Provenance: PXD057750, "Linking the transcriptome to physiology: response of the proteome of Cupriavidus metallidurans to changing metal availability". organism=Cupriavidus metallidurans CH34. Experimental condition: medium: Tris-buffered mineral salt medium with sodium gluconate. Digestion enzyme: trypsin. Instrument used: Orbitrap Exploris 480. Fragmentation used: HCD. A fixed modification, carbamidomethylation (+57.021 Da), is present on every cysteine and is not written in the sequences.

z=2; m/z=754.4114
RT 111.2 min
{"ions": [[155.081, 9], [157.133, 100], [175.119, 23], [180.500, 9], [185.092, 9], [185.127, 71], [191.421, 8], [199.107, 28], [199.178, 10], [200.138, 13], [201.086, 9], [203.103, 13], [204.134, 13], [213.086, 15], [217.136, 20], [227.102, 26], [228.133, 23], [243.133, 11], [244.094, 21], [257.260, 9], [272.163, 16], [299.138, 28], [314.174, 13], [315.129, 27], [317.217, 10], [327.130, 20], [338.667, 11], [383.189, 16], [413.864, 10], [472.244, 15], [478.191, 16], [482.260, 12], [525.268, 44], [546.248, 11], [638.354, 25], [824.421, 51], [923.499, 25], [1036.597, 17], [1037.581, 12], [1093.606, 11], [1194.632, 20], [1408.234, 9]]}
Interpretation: ALETGLVWINTYK [99%]
Modified residues: none; Molecular formula: C71H110N16O20; Calculated monoisotopic mass: 1506.8082 Da; Share of listed intensity explained: 53%; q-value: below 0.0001; Source protein: Betaine aldehyde dehydrogenase, NAD-dependent (betB, Q1LEY1); Taxon: Cupriavidus metallidurans; Observed mass: 1506.808 Da
Fragment annotation:
m/z 525.268: y4
m/z 638.354: y5
m/z 824.421: y6
m/z 923.499: y7
m/z 1036.597: y8
m/z 1093.606: y9
m/z 1194.632: y10
m/z 185.127: b2
m/z 314.174: b3
m/z 472.244: b5
m/z 157.133: a2
m/z 200.138: internal-IN-CO
m/z 228.133: internal-IN
m/z 243.133: internal-LE
m/z 272.163: internal-TGL